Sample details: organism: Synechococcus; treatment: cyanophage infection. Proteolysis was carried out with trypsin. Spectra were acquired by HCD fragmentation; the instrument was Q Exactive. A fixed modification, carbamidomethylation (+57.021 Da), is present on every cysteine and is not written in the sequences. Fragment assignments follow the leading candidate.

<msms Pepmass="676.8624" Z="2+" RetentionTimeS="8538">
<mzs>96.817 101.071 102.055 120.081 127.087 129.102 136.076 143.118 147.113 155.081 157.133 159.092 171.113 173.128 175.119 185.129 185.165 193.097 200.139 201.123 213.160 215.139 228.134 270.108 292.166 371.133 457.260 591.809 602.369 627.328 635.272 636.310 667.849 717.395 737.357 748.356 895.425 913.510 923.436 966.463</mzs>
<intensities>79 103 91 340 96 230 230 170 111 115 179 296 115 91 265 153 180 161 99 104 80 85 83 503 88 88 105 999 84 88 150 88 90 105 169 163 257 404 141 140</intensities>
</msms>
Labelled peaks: 175.119 -> y1; 717.395 -> y7; 913.510 -> y9; 457.260 -> y9(2+); 591.809 -> y12(2+); 627.328 -> y13(2+); 171.113 -> b2; 143.118 -> a2; 270.108 -> int. PGD
Interpretation: VAPGDPVDAVLGSR (confidence 0.90)
Elemental formula: C58H97N17O20; Calculated mass: 1351.7096 Da; Bonds covered: 5 of 13; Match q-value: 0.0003; Order not fixed by the main ion series: P3-D5, P6-V7, D8-S13